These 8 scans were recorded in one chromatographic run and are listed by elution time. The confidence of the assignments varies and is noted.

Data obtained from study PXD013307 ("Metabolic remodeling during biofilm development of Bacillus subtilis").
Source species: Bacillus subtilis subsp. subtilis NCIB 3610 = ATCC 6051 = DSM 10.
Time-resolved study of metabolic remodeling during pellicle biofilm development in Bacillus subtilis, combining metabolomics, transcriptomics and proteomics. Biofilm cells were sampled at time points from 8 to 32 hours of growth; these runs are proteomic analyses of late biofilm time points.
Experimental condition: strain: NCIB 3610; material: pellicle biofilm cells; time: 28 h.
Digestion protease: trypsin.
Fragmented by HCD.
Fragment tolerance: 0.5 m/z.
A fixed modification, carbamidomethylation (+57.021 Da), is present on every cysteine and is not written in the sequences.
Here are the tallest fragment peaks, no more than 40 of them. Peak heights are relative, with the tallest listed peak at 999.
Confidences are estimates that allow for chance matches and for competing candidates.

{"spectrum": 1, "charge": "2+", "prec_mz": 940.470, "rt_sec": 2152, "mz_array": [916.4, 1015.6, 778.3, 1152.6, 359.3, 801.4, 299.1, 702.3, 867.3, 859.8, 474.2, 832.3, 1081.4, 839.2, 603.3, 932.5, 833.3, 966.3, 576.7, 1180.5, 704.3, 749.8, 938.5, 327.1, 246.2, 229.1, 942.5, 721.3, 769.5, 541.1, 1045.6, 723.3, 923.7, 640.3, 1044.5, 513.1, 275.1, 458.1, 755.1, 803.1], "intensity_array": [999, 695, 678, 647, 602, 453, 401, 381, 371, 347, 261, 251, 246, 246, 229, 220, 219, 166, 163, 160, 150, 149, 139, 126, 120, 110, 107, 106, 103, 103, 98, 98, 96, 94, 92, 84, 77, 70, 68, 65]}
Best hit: DLNHQDLPDPVADRFK
Estimated confidence: 90%
Alternative assignments: none
Explained intensity: 24%; Protein match: Serine acetyltransferase (cysE, Q06750); Neutral mass: 1878.925 Da
Annotated peaks: {"916.4": "b8-NH3", "867.3": "b15++", "474.2": "y8++", "832.3": "y7", "229.1": "b2", "769.5": "y13++", "723.3": "b6", "1044.5": "y9", "458.1": "b8-H2O++"}

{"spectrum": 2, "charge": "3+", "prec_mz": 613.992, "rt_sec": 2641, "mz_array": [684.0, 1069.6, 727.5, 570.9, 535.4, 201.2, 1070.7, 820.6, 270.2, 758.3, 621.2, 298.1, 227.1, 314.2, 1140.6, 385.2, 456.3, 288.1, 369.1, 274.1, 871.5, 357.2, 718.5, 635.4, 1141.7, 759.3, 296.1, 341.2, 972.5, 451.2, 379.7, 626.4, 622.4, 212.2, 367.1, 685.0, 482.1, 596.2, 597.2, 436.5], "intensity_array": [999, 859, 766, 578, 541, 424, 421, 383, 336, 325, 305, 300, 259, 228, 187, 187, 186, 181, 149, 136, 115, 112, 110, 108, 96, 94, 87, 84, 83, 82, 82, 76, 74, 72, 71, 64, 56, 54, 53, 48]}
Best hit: TVSVSPEAPTLHGLFER
Estimated confidence: 99%
Alternative assignments: none
Explained intensity: 79%; Protein match: Plipastatin synthase subunit C (ppsC, P39847); Neutral mass: 1838.954 Da
Annotated peaks: {"684.0": "y12++", "1069.6": "y9", "727.5": "y13++", "570.9": "y10++", "535.4": "y9++", "201.2": "b2", "1070.7": "y9 M+1", "820.6": "y15++", "758.3": "y6", "621.2": "y5", "1140.6": "y10", "456.3": "y12+++ or b5-H2O", "288.1": "b3", "369.1": "b4-H2O", "871.5": "y7", "357.2": "y9+++", "718.5": "y13-H2O++", "635.4": "y11++", "1141.7": "y10 M+1", "759.3": "y6 M+1", "972.5": "y8", "451.2": "y3", "379.7": "y6++", "626.4": "y11-H2O++", "622.4": "y5 M+1", "436.5": "y7++"}

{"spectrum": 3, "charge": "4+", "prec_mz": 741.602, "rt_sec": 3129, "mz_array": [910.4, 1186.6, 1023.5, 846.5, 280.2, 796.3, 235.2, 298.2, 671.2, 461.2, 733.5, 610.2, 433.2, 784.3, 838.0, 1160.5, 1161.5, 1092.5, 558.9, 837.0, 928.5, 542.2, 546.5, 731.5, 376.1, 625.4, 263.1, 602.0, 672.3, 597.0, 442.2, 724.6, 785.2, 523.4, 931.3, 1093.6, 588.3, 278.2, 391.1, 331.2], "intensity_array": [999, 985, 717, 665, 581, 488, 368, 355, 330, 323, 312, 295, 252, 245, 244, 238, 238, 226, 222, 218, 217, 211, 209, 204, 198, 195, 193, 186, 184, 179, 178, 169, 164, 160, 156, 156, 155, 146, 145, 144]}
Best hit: EM[Oxidation]KPLPHEITGPDNDLNDFIETYMK
Estimated confidence: 90%
Alternative assignments: none
Explained intensity: 23%; Protein match: Uncharacterized protein YukJ (yukJ, C0SPB1); Neutral mass: 2962.379 Da
Annotated peaks: {"671.2": "y5", "784.3": "y6", "1160.5": "y9", "837.0": "b15-H2O++", "542.2": "y4", "546.5": "b9++", "731.5": "b13++", "625.4": "b11++", "602.0": "b16+++", "672.3": "y5 M+1", "597.0": "b10++", "931.3": "y7", "278.2": "y2"}

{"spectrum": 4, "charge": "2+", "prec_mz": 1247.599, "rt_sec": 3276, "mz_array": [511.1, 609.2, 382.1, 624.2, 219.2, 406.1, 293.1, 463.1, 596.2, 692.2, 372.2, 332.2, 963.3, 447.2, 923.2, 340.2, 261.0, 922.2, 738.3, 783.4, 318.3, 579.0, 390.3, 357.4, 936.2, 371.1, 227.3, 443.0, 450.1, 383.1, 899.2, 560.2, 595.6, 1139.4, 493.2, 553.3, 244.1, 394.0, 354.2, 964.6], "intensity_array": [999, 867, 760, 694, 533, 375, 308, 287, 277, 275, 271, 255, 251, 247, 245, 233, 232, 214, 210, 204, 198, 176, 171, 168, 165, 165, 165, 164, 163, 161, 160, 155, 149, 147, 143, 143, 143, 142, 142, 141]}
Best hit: M[Oxidation]AYELPELPYAYDALEPHIDK
Estimated confidence: 90%
Alternative assignments: none
Explained intensity: 51%; Protein match: Superoxide dismutase [Mn] (sodA, P54375); Neutral mass: 2493.183 Da
Annotated peaks: {"511.1": "b4", "609.2": "y5", "382.1": "b3", "624.2": "b5", "219.2": "b2", "596.2": "a5", "963.3": "b8", "922.2": "y8", "738.3": "y6", "936.2": "y16++", "383.1": "b3 M+1", "493.2": "b4-H2O", "244.1": "y2-H2O", "354.2": "a3"}

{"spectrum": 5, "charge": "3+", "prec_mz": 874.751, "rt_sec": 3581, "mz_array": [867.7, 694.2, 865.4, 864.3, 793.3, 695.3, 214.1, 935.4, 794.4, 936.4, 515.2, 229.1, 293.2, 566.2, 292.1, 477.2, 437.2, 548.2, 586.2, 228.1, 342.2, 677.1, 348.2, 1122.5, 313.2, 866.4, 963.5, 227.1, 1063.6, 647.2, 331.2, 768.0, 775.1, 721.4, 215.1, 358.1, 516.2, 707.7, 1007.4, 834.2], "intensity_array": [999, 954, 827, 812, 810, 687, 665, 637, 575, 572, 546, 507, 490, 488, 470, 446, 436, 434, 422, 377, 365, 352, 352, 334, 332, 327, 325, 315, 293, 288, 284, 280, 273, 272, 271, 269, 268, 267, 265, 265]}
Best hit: DVM[Oxidation]EGVPEMLDSIQVEATFPDGVK
Estimated confidence: 90%
Alternative assignments: none
Explained intensity: 14%; Protein match: Urease subunit gamma (ureA, P75030); Neutral mass: 2621.231 Da
Annotated peaks: {"515.2": "y5", "548.2": "b5", "228.1": "y2-H2O", "963.5": "y9", "647.2": "b6", "707.7": "b13-H2O++", "834.2": "y8"}

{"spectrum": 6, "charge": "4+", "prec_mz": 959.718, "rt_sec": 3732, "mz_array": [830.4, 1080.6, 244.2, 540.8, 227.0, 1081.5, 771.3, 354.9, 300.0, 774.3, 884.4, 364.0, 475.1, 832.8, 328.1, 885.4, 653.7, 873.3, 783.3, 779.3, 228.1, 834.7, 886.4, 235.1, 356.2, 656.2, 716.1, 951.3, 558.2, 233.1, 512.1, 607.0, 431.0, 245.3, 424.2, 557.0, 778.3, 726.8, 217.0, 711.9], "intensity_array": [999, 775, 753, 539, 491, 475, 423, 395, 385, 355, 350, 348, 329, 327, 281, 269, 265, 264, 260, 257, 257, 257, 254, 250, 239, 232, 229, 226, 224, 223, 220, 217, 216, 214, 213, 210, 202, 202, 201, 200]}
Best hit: DTTTGDTLCDEKDLVILESM[Oxidation]EFPEPVIDVAIEPK
Estimated confidence: 90%
Alternative assignments: none
Explained intensity: 40%; Protein match: Elongation factor G (fusA, P80868); Neutral mass: 3834.843 Da
Annotated peaks: {"1080.6": "y10", "244.2": "y2", "540.8": "y10++ or b10++", "1081.5": "y10 M+1", "771.3": "y7", "300.0": "b3-H2O", "884.4": "y8", "832.8": "b15++", "783.3": "b14++", "356.2": "y3-NH3", "656.2": "y6", "726.8": "b13++", "217.0": "b2"}

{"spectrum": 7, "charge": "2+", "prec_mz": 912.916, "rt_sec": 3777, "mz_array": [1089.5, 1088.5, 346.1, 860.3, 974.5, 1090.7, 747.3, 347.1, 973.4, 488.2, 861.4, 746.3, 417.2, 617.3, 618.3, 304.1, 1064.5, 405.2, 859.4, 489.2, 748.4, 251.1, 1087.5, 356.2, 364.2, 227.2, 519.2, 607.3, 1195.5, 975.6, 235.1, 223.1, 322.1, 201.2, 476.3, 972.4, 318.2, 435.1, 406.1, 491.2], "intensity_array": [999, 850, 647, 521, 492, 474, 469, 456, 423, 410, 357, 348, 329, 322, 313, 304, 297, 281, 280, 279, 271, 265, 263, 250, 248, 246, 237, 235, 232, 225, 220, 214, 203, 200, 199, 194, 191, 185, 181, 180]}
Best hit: SAMSDYTAFMITDMLK
Estimated confidence: 60%
Alternative assignments: none
Neutral mass: 1823.817 Da
Annotated peaks: {"974.5": "b9", "1087.5": "b10-H2O", "607.3": "y5", "975.6": "b9 M+1"}

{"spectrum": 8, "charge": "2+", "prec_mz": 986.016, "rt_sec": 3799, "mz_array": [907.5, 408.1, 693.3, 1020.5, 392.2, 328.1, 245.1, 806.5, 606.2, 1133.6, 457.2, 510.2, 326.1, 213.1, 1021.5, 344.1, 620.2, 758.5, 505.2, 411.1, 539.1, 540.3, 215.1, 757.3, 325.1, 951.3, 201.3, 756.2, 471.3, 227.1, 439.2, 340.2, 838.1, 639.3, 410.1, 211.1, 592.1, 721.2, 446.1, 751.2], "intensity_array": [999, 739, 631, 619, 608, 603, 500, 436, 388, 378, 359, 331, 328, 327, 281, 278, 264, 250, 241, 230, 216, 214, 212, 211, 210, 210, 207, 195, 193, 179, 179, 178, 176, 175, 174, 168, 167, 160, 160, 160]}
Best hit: LVDEYMSLLTLSTINMK
Estimated confidence: 99%
Alternative assignments: none
Explained intensity: 53%; Protein match: Purine biosynthesis transcriptional repressor PurR (purR, P37551); Neutral mass: 1970.017 Da
Annotated peaks: {"907.5": "y8", "693.3": "y6", "1020.5": "y9", "392.2": "y3", "328.1": "b3", "806.5": "y7", "606.2": "y5", "1133.6": "y10", "457.2": "b4", "213.1": "b2", "1021.5": "y9 M+1", "620.2": "b5", "505.2": "y4", "951.3": "b8", "439.2": "b4-H2O", "751.2": "b6"}